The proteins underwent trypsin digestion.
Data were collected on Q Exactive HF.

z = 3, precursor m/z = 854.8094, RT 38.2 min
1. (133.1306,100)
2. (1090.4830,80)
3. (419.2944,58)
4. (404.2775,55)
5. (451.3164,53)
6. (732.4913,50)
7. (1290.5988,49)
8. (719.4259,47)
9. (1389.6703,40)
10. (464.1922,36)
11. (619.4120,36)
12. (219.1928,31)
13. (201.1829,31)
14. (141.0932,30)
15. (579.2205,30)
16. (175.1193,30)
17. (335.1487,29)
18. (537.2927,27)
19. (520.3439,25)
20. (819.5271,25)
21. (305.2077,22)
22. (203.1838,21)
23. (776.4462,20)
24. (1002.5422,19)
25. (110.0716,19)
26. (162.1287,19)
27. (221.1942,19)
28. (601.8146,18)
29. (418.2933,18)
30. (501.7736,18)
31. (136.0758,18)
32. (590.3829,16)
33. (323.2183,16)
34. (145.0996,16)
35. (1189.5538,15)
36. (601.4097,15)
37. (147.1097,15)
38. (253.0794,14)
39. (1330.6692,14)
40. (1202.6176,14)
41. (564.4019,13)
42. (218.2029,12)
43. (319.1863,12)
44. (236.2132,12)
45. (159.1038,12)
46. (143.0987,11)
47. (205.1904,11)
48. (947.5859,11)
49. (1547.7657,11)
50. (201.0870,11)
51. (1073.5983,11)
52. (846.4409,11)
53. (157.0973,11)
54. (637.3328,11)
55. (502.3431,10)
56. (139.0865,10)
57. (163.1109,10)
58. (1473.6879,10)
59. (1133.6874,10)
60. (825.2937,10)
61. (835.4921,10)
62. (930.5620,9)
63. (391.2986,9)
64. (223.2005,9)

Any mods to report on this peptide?
Yes. The peptide carries the following: an iTRAQ 8-plex tag on the N-terminus and an iTRAQ 8-plex tag on K20.

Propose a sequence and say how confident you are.
#1 [+304.2054]-VSVEGPEAEAGVSVQSPAIK[+304.2054]	confident, 99%

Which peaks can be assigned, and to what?
404.28: b1, 451.32: y1, 564.40: y2, 590.38: b3, 719.43: b4, 732.49: y4, 776.45: b5, 819.53: y5, 930.56: y6-NH3, 947.59: y6, 1002.54: b7, 1133.69: y8, 1202.62: b9, 1330.67: b11

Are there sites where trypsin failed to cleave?
No missed cleavages.